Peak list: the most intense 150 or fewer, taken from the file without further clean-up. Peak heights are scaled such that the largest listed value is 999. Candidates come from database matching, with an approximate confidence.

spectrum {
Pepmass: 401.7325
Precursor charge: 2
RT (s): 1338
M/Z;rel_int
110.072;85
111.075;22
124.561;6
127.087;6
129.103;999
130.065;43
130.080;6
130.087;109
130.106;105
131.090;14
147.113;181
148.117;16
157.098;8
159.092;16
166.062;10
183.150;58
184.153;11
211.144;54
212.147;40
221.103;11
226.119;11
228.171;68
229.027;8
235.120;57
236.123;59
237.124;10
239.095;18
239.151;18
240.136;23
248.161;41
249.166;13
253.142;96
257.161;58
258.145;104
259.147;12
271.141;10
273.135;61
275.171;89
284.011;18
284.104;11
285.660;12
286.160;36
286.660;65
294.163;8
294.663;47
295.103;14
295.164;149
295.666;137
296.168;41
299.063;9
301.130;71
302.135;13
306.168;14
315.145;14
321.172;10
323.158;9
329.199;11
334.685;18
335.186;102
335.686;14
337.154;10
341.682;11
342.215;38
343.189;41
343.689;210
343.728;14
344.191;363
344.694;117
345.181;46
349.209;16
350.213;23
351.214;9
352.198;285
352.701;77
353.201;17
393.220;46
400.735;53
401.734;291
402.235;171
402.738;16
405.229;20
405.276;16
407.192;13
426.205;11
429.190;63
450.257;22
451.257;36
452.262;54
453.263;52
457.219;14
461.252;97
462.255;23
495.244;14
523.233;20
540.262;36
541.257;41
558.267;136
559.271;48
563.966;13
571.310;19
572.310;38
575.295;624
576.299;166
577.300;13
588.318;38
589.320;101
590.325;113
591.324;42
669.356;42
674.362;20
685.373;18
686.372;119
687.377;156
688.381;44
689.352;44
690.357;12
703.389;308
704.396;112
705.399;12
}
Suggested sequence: VKNWQK
Match probability: 98%
Competing matches: none
Elemental formula: C37H59N11O9
Monoisotopic mass: 801.4497 Da
Precursor mass error: +0.9 ppm
Cleavages seen: 5 of 5
Protein match: Protein kinase C and casein kinase substrate in neurons protein 1 (PACSIN1, Q9BY11)
Residues: 113-118
Protein's organism: Homo sapiens
Observed mass: 801.450 Da
Order taken from the database: none
Peak annotations: {"129.103": "y1-H2O", "575.295": "y4", "703.389": "y5", "401.734": "precursor++", "352.198": "y5++", "343.689": "y5-NH3++", "147.113": "y1", "402.235": "precursor++ iso1", "576.299": "y4 iso1", "558.267": "y4-NH3", "704.396": "y5 iso1", "130.087": "y1-NH3", "258.145": "y2-NH3", "461.252": "y3", "275.171": "y2", "352.701": "y5++ iso1", "301.130": "internal NW", "228.171": "b2", "429.190": "internal NWQ", "273.135": "internal NW-CO", "257.161": "y2-H2O", "211.144": "b2-NH3", "559.271": "y4-NH3 iso1", "393.220": "precursor-NH3++", "342.215": "b3", "462.255": "y3 iso1", "353.201": "y5++ iso2", "148.117": "y1 iso1", "402.738": "precursor++ iso2", "159.092": "imm. W", "315.145": "internal WQ", "131.090": "y1-NH3 iso1", "302.135": "internal NW iso1", "577.300": "y4 iso2", "705.399": "y5 iso2", "259.147": "y2-NH3 iso1"}

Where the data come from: Sample origin: Homo sapiens. The digesting enzyme was trypsin. The technique used to fragment the peptides was HCD.